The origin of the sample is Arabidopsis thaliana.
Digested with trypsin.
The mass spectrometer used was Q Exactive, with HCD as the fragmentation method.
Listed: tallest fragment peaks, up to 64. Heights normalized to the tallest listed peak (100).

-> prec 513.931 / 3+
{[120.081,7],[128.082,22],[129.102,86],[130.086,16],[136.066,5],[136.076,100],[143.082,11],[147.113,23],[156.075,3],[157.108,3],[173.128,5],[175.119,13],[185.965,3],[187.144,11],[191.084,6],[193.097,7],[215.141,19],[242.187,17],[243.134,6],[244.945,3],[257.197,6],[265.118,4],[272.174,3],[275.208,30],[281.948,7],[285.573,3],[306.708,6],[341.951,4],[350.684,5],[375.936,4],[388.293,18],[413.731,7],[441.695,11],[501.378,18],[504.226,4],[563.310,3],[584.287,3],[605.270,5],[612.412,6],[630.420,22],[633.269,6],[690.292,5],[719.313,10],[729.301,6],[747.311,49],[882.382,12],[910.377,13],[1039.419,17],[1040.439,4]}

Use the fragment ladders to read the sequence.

The precursor ion (m/z 513.931, charge 3+) has a neutral mass of 1538.771 Da.

We read the y series from the C-terminus, starting from water plus a proton (19.018):
y1 147.113: +128.095 = K
y2 275.208: +128.095 = K
y3 388.293: +113.085 = L/I
y4 501.378: +113.085 = L/I
y5 630.420: +129.042 = E
MH+ - last y ion: 909.36 = an unread stretch

b ions in order from the N-terminus, measured from a proton (1.007):
b? 504.226: +503.219 = an unread stretch
b? 633.269: +129.043 = E
b? 690.292: +57.023 = G
b? 747.311: +57.019 = G
b? 910.377: +163.066 = Y
b? 1039.419: +129.042 = E

That gives [gap 503.219]EGGYELLKK; these steps do not settle the rest. L is written for L/I.

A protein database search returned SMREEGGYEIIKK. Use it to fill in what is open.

503.219: SMRE, 503.216 by calculation
Its calculated mass is 1538.776 Da, and the precursor gives 1538.771.

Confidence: 0.99
Peak identities: 129.102 -> y1-H2O+ | 130.086 -> y1-NH3+ | 136.076 -> immonium Y | 147.113 -> y1+ | 191.084 -> a2+ | 215.141 -> EI-CO internal | 242.187 -> IK internal | 243.134 -> EI internal | 257.197 -> y2-H2O+ | 275.208 -> y2+ | 306.708 -> y5-H2O++ | 388.293 -> y3+ | 501.378 -> y4+ | 504.226 -> b4+ | 605.270 -> a5+ | 612.412 -> y5-H2O+ | 630.420 -> y5+ | 633.269 -> b5+ | 690.292 -> b6+ | 719.313 -> a7+ | 729.301 -> b7-H2O+ | 747.311 -> b7+ | 882.382 -> a8+ | 910.377 -> b8+ | 1039.419 -> b9+